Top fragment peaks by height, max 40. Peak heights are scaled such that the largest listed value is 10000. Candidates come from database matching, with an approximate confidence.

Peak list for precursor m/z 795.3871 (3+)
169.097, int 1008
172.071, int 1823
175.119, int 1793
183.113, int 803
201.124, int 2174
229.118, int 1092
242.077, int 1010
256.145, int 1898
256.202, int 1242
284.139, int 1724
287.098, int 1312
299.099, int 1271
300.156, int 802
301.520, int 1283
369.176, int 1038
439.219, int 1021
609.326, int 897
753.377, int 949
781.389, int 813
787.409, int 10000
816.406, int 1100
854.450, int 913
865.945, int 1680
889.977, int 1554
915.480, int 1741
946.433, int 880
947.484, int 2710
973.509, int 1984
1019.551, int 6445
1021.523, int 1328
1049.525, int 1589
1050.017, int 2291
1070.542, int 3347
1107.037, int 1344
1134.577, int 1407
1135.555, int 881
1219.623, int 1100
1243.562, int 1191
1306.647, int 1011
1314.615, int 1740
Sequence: (cam)-GGDGFDALRPAEAPWPARPFEA
Certainty: unlikely, 35%
Alternatives: none
Peak annotations:
- 169.10: internal PA
- 172.07: b2
- 256.15: internal PW-CO
- 284.14: internal PW
- 287.10: b3
- 300.16: internal DAL
- 369.18: internal PAEA
- 787.41: y7
- 854.45: y15++
- 889.98: y16++
- 946.43: b9
- 947.48: y17++
- 1049.53: y19++
- 1070.54: y9
- 1107.04: y20++
- 1135.56: y21++
- 1243.56: b12
- 1314.62: b13

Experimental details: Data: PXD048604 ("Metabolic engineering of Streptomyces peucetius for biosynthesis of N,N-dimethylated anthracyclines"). Derived from Streptomyces peucetius subsp. caesius. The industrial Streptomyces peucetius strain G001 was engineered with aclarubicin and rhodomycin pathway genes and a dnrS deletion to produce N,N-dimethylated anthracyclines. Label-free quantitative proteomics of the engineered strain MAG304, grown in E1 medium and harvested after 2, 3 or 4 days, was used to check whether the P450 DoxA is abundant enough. Proteins were cut into peptides with trypsin. Which instrument and fragmentation? Q Exactive HF and HCD.